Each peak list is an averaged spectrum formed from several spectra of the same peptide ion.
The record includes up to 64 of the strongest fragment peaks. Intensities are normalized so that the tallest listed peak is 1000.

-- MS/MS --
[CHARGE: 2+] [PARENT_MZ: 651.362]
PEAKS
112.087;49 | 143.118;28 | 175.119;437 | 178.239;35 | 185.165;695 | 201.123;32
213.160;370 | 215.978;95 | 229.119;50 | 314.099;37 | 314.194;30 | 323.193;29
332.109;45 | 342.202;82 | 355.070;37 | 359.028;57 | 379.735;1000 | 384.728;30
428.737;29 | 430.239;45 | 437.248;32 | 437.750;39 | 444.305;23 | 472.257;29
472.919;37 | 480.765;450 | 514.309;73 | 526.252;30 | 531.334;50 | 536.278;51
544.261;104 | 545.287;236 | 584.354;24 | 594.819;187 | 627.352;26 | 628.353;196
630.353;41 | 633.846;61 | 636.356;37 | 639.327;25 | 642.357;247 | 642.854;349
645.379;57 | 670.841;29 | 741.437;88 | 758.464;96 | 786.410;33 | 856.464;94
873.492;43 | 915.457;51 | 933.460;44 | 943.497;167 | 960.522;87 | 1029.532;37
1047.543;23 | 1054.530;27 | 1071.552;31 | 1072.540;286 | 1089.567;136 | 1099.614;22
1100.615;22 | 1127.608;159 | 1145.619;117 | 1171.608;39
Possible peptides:
1) LVESDINSIRR: 50%
2) LVESDINSLRR: 50%
Peak assignments, taking the likeliest candidate:
112.087 → Imm-R-NH3
175.119 → y1+
185.165 → a2+
201.123 → internal-SI
213.160 → b2+
229.119 → internal-VE
314.099 → internal-ESD-H2O
314.194 → y2-NH3+
323.193 → y5++
332.109 → internal-ESD
342.202 → b3+
379.735 → y6++
428.737 → y7-NH3++
437.248 → y7++
444.305 → y3+
480.765 → y8++
514.309 → y4-NH3+
526.252 → b5-H2O+
531.334 → y4+
536.278 → y9-H2O++
544.261 → b5+
545.287 → y9++
594.819 → y10++
628.353 → y5-NH3+
642.357 → precursor-H2O++
642.854 → precursor-NH3++
645.379 → y5+
741.437 → y6-NH3+
758.464 → y6+
856.464 → y7-NH3+
873.492 → y7+
943.497 → y8-NH3+
960.522 → y8+
1071.552 → y9-H2O+
1072.540 → y9-NH3+
1089.567 → y9+
1099.614 → a10+
1100.615 → a10+ isotope
1127.608 → b10+
1171.608 → y10-NH3+

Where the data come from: The sample was obtained from Homo sapiens. Fragmentation = HCD.